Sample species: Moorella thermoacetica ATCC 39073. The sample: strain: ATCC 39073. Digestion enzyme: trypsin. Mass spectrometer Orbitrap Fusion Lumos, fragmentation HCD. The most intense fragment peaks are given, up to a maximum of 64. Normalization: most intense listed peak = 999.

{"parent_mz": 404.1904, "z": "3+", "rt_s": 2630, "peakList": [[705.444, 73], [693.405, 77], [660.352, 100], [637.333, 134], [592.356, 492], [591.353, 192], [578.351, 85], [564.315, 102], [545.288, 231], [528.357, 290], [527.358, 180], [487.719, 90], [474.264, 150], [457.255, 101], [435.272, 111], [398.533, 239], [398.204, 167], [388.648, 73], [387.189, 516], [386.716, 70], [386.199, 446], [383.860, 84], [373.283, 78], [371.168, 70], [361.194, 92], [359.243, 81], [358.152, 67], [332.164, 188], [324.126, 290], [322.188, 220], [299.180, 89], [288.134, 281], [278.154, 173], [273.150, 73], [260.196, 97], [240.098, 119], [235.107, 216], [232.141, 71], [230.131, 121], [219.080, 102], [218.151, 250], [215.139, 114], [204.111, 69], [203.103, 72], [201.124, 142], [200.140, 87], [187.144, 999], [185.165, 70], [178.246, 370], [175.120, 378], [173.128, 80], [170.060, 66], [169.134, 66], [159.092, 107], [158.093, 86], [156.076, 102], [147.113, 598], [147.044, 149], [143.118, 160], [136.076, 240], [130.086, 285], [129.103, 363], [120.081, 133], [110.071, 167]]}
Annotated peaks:
175.120 → y1 +R
322.188 → y2 +F
435.272 → y3 +I
564.315 → y4 +E
487.719 → y8(2+)
371.168 → y9(3+) +H
324.126 → b6(2+)
388.648 → b7(2+) +E
158.093 → y1-NH3
110.071 → H immonium
120.081 → F immonium
Peptide call: VHSAVDEIFR + a calcium ion in place of two protons (+37.947 Da) (site open) (prob. 40%); alternatively something else (prob. 60%)